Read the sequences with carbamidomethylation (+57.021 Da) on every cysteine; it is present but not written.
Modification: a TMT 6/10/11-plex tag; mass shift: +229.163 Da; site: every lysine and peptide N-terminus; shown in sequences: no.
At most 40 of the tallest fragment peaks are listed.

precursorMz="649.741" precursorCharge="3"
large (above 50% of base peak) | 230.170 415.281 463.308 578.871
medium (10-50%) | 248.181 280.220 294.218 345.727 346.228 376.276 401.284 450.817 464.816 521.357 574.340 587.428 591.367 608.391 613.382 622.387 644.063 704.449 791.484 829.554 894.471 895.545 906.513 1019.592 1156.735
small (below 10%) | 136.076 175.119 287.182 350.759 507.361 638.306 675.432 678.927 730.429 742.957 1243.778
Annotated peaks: y1+ +K = 376.28, y2+ +S = 463.31, y3+ +Q = 591.37, y4+ +L = 704.45, y5+ +S = 791.48, y6+ +D = 906.51, y7+ +L = 1019.59, b1+ +K = 587.43, b1++ = 294.22, b2++ +I = 350.76, b3+ +E = 829.55, b3++ = 415.28, b4++ +V = 464.82, b5++ +L = 521.36, b6+ +D = 1156.74, b6++ = 578.87, b7+ +S = 1243.78, b7++ = 622.39, b8++ +L = 678.93, b9++ +Q = 742.96, y3-NH3+ = 574.34, y3-H2O++ = 287.18, b7-H2O++ = 613.38, precursor-NH3+++ = 644.06, cleaved tag = 230.17
Peptide candidates: {"KIEVLDSLQSK": "firm"}
Mods: only the fixed ones | Molecular formula: C79[13C]12H158N17[15N]3O25 | Bonds covered: 10 of 10 | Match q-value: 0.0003

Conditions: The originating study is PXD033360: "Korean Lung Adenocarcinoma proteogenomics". The material is from Homo sapiens. Experimental condition: material: lung tissue; clinical group: never-smoker lung adenocarcinoma without EGFR or ALK alteration; extract: tryptic peptides, high-pH reversed-phase fraction, global proteome; fraction: 12. The peptides result from digestion with trypsin. Fragmentation: HCD; instrument: Q Exactive.